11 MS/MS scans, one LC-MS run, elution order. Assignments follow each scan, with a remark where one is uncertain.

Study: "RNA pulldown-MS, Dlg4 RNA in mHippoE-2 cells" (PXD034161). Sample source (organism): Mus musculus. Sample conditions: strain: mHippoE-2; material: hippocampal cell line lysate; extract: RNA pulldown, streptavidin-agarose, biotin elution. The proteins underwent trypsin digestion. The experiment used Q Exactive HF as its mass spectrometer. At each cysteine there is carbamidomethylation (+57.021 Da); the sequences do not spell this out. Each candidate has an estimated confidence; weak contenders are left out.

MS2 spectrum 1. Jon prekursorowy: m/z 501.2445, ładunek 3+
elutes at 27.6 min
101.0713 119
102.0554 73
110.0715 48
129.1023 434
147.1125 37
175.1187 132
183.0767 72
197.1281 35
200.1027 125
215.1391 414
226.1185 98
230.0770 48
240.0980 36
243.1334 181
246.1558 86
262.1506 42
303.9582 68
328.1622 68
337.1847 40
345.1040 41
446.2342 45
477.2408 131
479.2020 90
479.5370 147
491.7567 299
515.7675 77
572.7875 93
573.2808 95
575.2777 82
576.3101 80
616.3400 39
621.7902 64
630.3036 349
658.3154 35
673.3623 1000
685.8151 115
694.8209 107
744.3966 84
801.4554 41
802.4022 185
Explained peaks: nothing assigned
Suggested sequence: no reliable match

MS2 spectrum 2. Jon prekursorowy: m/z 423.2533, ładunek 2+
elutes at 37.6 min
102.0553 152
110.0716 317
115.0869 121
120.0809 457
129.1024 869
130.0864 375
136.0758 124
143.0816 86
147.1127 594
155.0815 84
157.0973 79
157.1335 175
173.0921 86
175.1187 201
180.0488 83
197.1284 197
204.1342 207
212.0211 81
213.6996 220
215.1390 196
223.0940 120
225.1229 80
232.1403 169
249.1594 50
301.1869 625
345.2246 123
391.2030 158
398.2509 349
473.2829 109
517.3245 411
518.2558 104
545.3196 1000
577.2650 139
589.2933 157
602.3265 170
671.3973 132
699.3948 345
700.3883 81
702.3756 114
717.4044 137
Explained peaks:
120.0809 imm(F)
129.1024 y1-H2O
130.0864 y1-NH3
147.1127 y1
155.0815 internal PG
204.1342 y2
301.1869 y3
398.2509 b3
517.3245 a4
545.3196 b4
671.3973 a6
699.3948 b6
Suggested sequence: RQLFPGK (toss-up, 50%)

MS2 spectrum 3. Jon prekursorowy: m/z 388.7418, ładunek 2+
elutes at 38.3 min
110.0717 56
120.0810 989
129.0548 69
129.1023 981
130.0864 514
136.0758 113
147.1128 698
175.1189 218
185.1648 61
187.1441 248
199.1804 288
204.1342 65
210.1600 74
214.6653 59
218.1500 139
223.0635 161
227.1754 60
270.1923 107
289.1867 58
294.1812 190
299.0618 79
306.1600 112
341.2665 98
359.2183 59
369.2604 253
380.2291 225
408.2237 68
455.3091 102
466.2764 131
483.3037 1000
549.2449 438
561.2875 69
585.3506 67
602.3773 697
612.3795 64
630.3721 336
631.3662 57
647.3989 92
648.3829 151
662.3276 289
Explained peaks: nothing assigned
Suggested sequence: unidentified

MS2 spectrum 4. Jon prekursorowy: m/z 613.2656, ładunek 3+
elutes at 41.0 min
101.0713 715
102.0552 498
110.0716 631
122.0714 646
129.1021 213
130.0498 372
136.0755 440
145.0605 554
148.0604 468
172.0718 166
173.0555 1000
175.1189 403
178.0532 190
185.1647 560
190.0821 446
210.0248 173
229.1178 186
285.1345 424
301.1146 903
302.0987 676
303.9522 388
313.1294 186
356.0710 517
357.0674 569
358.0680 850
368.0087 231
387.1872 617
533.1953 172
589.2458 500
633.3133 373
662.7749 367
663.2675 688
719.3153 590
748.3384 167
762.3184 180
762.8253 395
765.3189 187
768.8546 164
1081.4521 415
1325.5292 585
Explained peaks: nothing assigned
Suggested sequence: no peptide assigned

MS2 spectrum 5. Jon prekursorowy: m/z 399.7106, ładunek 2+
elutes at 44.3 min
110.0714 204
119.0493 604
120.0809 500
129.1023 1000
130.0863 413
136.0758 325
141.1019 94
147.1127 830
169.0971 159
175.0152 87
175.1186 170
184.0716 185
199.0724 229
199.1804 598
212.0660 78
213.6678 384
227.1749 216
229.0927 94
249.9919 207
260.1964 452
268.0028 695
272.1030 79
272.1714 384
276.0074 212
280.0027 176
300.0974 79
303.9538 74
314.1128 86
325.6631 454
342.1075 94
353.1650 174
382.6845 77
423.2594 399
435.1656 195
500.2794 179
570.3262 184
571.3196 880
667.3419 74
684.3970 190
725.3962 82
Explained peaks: nothing assigned
Suggested sequence: unidentified

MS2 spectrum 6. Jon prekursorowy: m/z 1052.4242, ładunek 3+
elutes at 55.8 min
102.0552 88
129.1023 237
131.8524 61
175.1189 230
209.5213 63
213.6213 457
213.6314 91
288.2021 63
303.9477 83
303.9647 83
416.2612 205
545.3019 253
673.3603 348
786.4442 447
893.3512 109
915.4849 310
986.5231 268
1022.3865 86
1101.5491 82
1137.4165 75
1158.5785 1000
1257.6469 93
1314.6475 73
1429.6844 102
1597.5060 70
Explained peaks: nothing assigned
Suggested sequence: unassigned

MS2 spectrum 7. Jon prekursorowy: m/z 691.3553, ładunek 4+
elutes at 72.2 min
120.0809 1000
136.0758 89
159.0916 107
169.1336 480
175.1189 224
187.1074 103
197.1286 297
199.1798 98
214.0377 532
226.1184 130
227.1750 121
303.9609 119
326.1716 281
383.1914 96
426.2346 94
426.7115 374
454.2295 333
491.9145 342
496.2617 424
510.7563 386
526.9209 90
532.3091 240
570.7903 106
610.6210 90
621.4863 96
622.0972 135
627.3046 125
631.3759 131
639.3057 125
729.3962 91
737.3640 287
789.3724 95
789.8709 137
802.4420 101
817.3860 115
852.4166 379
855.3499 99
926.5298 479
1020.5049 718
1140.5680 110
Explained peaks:
175.1189 y1
199.1798 a2
226.1184 internal GAP
227.1750 b2
326.1716 internal PVE
383.1914 internal PVEG
426.7115 y7^2
454.2295 internal PVEGA
491.9145 y14^3
496.2617 y4
510.7563 y9^2
627.3046 y5
639.3057 y12^2
729.3962 b7
737.3640 y14^2
852.4166 y7
1020.5049 y9
Suggested sequence: ILGGQLM[Oxidation]SVSSSLPVEGAPAPQMPHSR (very likely, 90%)

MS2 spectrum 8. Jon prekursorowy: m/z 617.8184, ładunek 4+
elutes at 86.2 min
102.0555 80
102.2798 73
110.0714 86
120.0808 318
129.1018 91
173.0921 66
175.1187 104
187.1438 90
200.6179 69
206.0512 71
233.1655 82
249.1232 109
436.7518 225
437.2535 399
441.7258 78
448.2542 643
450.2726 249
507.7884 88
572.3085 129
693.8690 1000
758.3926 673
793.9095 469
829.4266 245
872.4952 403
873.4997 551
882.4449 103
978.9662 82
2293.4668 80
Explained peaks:
102.0555 imm(E)
110.0714 imm(H)
120.0808 imm(F)
175.1187 y1
441.7258 b8^2
450.2726 y7^2
507.7884 y8^2
572.3085 y9^2
693.8690 y12^2
758.3926 y13^2
793.9095 y14^2
829.4266 y15^2
882.4449 b8
Suggested sequence: GDHIFLQAAEGSVEDIRDIVQR (very likely, 90%)

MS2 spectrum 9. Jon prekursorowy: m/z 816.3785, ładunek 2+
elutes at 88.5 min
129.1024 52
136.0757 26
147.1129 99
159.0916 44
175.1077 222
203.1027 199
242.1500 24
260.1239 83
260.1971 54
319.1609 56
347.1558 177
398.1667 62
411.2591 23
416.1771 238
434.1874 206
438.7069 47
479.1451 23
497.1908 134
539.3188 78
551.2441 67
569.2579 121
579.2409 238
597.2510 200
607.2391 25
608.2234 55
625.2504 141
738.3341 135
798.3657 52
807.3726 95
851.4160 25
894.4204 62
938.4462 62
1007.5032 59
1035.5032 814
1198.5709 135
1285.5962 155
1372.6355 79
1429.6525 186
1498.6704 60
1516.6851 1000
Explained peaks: nothing assigned
Suggested sequence: no peptide assigned

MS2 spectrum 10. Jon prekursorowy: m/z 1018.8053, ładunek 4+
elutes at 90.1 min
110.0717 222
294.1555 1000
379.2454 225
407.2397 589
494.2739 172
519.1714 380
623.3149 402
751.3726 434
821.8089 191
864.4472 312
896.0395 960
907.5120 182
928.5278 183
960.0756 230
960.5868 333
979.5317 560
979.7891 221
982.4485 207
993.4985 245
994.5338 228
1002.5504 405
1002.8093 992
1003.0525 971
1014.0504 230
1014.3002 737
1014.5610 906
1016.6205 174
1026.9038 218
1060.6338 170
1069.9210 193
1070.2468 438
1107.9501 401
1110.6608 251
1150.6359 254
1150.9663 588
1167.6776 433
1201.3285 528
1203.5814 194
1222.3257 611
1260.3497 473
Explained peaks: nothing assigned
Suggested sequence: unknown
A peptide near this m/z would explain some peaks: VGHLSEGAIEVM[Oxidation]IQQENTSIKPILQVINIRPISTGNR/4 at m/z 1018.56, with b3 294.1555, b4 407.2397, b5 494.2739, b6 623.3149, b8 751.3726, b10 993.4985

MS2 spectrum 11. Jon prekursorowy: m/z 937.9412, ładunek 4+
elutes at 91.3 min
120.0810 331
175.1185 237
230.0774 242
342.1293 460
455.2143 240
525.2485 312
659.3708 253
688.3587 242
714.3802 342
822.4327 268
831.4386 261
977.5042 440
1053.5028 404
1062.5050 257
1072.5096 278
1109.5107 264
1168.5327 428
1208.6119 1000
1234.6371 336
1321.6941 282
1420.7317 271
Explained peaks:
120.0810 imm(F)
175.1185 y1
230.0774 b3
342.1293 internal PED
659.3708 y5
714.3802 internal PQFEIV
822.4327 y6
1053.5028 y8
1168.5327 y9
Suggested sequence: DGGVQPQFEIVPEDDPQNTIVGSSADACYEELLR (toss-up, 60%)